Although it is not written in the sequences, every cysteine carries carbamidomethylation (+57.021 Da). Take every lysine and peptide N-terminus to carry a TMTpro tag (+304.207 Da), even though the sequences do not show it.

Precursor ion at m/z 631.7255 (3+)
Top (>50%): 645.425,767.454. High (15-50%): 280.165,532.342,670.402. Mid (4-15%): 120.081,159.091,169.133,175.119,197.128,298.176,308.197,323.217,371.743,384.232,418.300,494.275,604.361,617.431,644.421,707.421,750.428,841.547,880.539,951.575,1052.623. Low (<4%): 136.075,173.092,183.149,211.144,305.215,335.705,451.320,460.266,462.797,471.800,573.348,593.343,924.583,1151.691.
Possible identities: {"INLPVTALPPLWVR": "99%"}
Intensity explained: 90%
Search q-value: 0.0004
Species: Homo sapiens
Marked peaks: 645.425 b3; 767.454 y6; 532.342 b2; 280.165 int. PVT-H2O; 670.402 y5; 617.431 a3; 1052.623 y9; 750.428 y6-NH3; 169.133 int. PV-CO; 384.232 y6 2+; 418.300 b1; 880.539 y7; 951.575 y8; 175.119 y1; 841.547 b5; 298.176 int. PVT; 494.275 int. PPLW; 197.128 int. PV; 308.197 int. LPP; 159.091 immonium W; 460.266 y3; 211.144 int. LP; 593.343 int. PPLWV; 335.705 y5 2+; 924.583 b6-H2O; 573.348 y4; 1151.691 y10; 305.215 tag ion; 183.149 int. LP-CO; 173.092 int. TA

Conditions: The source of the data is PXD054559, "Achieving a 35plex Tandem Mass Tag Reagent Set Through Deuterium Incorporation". Source organism: Homo sapiens. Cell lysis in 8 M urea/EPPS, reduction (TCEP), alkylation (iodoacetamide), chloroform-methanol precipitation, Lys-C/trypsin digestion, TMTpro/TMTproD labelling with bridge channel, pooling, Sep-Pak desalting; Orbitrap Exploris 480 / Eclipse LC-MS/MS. The sample: material: cells. Proteins were digested with trypsin. Fragmentation by HCD.